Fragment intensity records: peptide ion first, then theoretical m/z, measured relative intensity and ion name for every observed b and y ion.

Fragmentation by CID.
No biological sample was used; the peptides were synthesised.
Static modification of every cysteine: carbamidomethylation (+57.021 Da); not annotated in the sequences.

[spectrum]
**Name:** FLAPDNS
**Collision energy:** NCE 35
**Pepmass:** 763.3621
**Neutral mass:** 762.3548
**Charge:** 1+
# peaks
> 335.120 10 <y3>
> 432.173 999 <y4>
> 503.210 300 <y5>
> 544.277 20 <b5>
> 616.294 10 <y6>
> 658.320 110 <b6>

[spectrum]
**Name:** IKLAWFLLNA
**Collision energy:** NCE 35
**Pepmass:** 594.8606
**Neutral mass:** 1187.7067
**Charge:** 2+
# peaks
> 204.098 160 <y2>
> 242.186 110 <b2>
> 317.182 180 <y3>
> 355.270 50 <b3>
> 426.307 320 <b4>
> 430.266 240 <y4>
> 436.773 30 <b7++>
> 493.315 130 <b8++>
> 538.319 80 <y9++>
> 550.337 899 <b9++>
> 577.334 999 <y5>
> 612.387 779 <b5>
> 759.455 549 <b6>
> 763.414 490 <y6>
> 834.451 80 <y7>
> 872.539 460 <b7>
> 947.535 280 <y8>
> 985.623 909 <b8>
> 1075.630 20 <y9>
> 1099.666 10 <b9>

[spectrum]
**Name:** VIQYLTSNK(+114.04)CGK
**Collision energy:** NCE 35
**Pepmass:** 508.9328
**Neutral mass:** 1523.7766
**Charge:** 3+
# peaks
> 213.160 150 <b2>
> 341.218 50 <b3>
> 360.677 10 <y5++>
> 364.165 30 <y3>
> 404.193 70 <y6++>
> 454.716 100 <y7++>
> 592.790 220 <y9++>
> 606.303 20 <y4>
> 617.366 30 <b5>
> 656.819 999 <y10++>
> 713.361 170 <y11++>
> 718.413 20 <b6>
> 720.346 10 <y5>
> 807.378 20 <y6>
> 908.425 20 <y7>

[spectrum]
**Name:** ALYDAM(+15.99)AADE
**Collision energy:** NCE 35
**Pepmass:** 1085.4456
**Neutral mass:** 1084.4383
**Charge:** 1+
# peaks
> 405.162 60 <y4>
> 463.219 20 <b4>
> 534.256 30 <b5>
> 552.197 90 <y5>
> 623.234 50 <y6>
> 681.291 240 <b6>
> 738.261 60 <y7>
> 752.328 390 <b7>
> 823.365 999 <b8>
> 901.324 200 <y8>
> 938.392 889 <b9>

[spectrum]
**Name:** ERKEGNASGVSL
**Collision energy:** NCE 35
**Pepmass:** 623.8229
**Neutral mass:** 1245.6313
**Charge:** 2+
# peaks
> 219.134 253 <y2>
> 286.151 107 <b2>
> 318.202 27 <y3>
> 357.680 27 <b6++>
> 375.224 40 <y4>
> 393.199 120 <b7++>
> 414.246 133 <b3>
> 436.715 146 <b8++>
> 462.256 173 <y5>
> 465.225 173 <b9++>
> 481.251 53 <y10++>
> 514.760 999 <b10++>
> 533.293 80 <y6>
> 543.289 173 <b4>
> 558.276 946 <b11++>
> 559.302 959 <y11++>
> 600.310 186 <b5>
> 647.336 27 <y7>
> 704.357 40 <y8>
> 714.353 266 <b6>
> 785.390 506 <b7>
> 833.400 40 <y9>
> 872.422 200 <b8>
> 929.444 160 <b9>
> 961.495 107 <y10>
> 1028.512 426 <b10>
> 1115.544 27 <b11>
> 1117.596 13 <y11>

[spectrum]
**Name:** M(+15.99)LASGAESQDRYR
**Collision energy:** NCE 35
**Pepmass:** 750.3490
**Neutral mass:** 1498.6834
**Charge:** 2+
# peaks
> 261.127 40 <b2>
> 332.164 40 <b3>
> 338.182 220 <y2>
> 412.704 60 <y6++>
> 419.196 10 <b4>
> 476.217 80 <b5>
> 477.225 100 <y7++>
> 494.283 999 <y3>
> 512.744 30 <y8++>
> 541.255 30 <y9++>
> 584.771 70 <y10++>
> 609.310 30 <y4>
> 620.289 70 <y11++>
> 676.297 140 <b7>
> 763.329 10 <b8>
> 824.401 210 <y6>
> 891.388 10 <b9>
> 953.444 20 <y7>
> 1006.415 330 <b10>
> 1162.516 30 <b11>
> 1168.534 20 <y10>
> 1325.579 50 <b12>

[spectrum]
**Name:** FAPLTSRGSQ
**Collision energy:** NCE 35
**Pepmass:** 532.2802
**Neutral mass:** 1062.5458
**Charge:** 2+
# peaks
> 219.113 20 <b2>
> 415.730 20 <b8++>
> 423.227 999 <y8++>
> 429.250 20 <b4>
> 447.231 30 <y4>
> 459.246 30 <b9++>
> 635.311 50 <y6>
> 773.430 10 <b7>
> 830.452 70 <b8>
> 845.448 80 <y8>
> 916.485 20 <y9>
> 917.484 40 <b9>

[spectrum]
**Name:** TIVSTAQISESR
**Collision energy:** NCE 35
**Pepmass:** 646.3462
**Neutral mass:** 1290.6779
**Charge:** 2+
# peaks
> 215.139 210 <b2>
> 262.151 180 <y2>
> 314.207 180 <b3>
> 360.188 10 <y6++>
> 391.194 270 <y3>
> 395.706 30 <y7++>
> 401.239 90 <b4>
> 446.230 60 <y8++>
> 478.226 509 <y4>
> 489.746 40 <y9++>
> 502.287 70 <b5>
> 539.280 999 <y10++>
> 573.324 160 <b6>
> 591.310 270 <y5>
> 595.822 50 <y11++>
> 701.383 110 <b7>
> 719.368 340 <y6>
> 790.405 330 <y7>
> 814.467 230 <b8>
> 891.453 180 <y8>
> 901.499 130 <b9>
> 978.485 559 <y9>
> 1030.542 80 <b10>
> 1077.553 450 <y10>
> 1117.573 40 <b11>

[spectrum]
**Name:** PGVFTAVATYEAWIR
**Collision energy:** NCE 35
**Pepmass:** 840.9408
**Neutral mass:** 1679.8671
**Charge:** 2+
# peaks
> 254.150 40 <b3>
> 288.203 30 <y2>
> 401.218 100 <b4>
> 474.282 120 <y3>
> 502.266 60 <b5>
> 545.319 280 <y4>
> 573.303 220 <b6>
> 672.372 330 <b7>
> 674.362 220 <y5>
> 714.370 10 <y12++>
> 743.409 230 <b8>
> 792.414 20 <y14++>
> 938.473 599 <y7>
> 1007.520 40 <b10>
> 1009.510 999 <y8>
> 1108.579 619 <y9>
> 1136.562 70 <b11>
> 1179.616 350 <y10>
> 1207.599 80 <b12>
> 1280.663 280 <y11>
> 1393.679 40 <b13>
> 1427.732 140 <y12>
> 1506.763 40 <b14>
> 1526.800 10 <y13>

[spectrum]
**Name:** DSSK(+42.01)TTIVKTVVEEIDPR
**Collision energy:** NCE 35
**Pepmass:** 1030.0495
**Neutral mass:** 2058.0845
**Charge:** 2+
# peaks
> 387.199 10 <y3>
> 501.777 10 <b9++>
> 529.280 30 <y9++>
> 561.251 20 <b5>
> 593.327 10 <y10++>
> 629.325 20 <y5>
> 642.862 10 <y11++>
> 651.369 10 <b12++>
> 699.404 20 <y12++>
> 715.891 10 <b13++>
> 758.368 30 <y6>
> 775.383 20 <b7>
> 800.451 20 <y14++>
> 836.954 10 <b15++>
> 857.436 100 <y7>
> 874.452 40 <b8>
> 885.504 60 <y15++>
> 894.467 230 <b16++>
> 929.020 50 <y16++>
> 942.994 20 <b17++>
> 956.505 80 <y8>
> 972.536 130 <y17++>
> 1002.547 130 <b9>
> 1057.552 90 <y9>
> 1103.594 40 <b10>
> 1185.647 120 <y10>
> 1202.663 40 <b11>
> 1284.716 160 <y11>
> 1301.731 30 <b12>
> 1397.800 40 <y12>
> 1430.774 40 <b13>
> 1498.848 40 <y13>
> 1559.816 30 <b14>
> 1599.895 30 <y14>
> 1672.900 80 <b15>
> 1770.001 90 <y15>
> 1787.927 999 <b16>

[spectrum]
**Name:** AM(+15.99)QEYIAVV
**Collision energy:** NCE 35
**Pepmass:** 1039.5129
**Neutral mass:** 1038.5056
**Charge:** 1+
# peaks
> 476.181 10 <b4>
> 639.244 40 <b5>
> 752.328 160 <b6>
> 823.365 260 <b7>
> 922.434 999 <b8>

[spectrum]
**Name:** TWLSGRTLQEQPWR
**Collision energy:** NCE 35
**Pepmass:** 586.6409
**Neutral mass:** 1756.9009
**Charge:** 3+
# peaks
> 288.134 170 <b2>
> 401.218 40 <b3>
> 458.251 50 <y3>
> 522.285 20 <b9++>
> 529.275 20 <y8++>
> 635.836 80 <y10++>
> 650.836 30 <b11++>
> 679.352 310 <y11++>
> 715.352 20 <y5>
> 735.894 999 <y12++>
> 792.402 10 <b13++>
> 843.411 20 <y6>

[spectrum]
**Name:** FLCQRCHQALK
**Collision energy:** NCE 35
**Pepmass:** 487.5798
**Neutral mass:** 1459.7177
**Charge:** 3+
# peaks
> 261.160 40 <b2>
> 421.190 20 <b3>
> 433.194 10 <b6++>
> 456.745 10 <y7++>
> 459.293 20 <y4>
> 501.723 10 <b7++>
> 520.775 40 <y8++>
> 565.753 40 <b8++>
> 601.271 999 <b9++>
> 657.813 310 <b10++>